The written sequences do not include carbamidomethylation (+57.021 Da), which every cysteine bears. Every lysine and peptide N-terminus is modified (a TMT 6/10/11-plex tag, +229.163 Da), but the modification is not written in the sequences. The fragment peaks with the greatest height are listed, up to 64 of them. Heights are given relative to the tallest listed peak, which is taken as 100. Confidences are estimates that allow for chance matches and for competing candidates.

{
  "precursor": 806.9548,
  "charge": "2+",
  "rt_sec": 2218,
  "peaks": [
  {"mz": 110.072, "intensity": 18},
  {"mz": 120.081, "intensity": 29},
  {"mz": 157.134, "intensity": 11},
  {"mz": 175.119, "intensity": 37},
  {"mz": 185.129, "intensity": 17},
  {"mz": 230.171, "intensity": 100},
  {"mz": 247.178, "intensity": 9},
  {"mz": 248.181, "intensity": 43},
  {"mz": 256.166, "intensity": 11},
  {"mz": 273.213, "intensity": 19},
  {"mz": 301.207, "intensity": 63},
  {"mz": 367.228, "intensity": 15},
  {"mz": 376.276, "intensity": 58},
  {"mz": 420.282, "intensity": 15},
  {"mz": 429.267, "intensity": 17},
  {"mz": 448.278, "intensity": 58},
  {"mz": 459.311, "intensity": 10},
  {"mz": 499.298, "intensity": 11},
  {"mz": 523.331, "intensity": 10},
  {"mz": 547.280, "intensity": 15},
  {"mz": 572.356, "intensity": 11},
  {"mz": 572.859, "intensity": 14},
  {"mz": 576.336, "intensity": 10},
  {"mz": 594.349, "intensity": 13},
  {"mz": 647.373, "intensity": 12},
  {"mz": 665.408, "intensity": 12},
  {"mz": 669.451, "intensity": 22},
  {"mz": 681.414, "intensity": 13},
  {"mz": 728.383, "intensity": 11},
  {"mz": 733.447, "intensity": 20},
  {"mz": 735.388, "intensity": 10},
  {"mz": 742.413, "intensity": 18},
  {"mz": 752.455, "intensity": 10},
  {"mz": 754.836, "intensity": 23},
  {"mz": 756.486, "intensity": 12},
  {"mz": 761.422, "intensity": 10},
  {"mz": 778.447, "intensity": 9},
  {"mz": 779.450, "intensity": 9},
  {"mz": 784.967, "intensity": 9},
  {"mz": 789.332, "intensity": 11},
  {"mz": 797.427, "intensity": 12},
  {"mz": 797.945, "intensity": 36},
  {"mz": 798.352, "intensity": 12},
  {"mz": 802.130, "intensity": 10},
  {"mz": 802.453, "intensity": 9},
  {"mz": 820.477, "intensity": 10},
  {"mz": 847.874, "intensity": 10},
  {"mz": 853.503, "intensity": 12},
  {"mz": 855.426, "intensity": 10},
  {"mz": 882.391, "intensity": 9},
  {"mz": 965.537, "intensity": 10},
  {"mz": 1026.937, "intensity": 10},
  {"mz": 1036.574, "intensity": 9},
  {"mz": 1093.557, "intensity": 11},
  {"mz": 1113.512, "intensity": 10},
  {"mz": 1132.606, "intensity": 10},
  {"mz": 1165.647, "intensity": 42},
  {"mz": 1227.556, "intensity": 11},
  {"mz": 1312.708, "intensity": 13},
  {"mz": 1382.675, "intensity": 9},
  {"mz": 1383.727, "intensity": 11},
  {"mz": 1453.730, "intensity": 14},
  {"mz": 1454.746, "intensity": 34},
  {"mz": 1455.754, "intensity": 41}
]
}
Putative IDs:
- AFPSQTAGTFK, probable, 90%
Calculated monoisotopic mass: 1611.9026 Da; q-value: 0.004; Order not fixed by the main ion series: P3-Q5, G8-F10
Peak annotations: 120.081 -> Imm-F, 230.171 -> cleaved tag, 273.213 -> a1, 301.207 -> b1, 376.276 -> y1, 420.282 -> a2, 448.278 -> b2, 681.414 -> y4, 742.413 -> b5-18, 752.455 -> y5, 797.945 -> p-18^2, 853.503 -> y6, 1165.647 -> y9, 1312.708 -> y10

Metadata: Sample species: Rattus norvegicus. Sample conditions: material: adenohypophysis; multiplexed conditions: negative control and GnRH (gonadorelin) treated. Protein digestion was performed with trypsin. Acquisition: HCD on Q Exactive HF.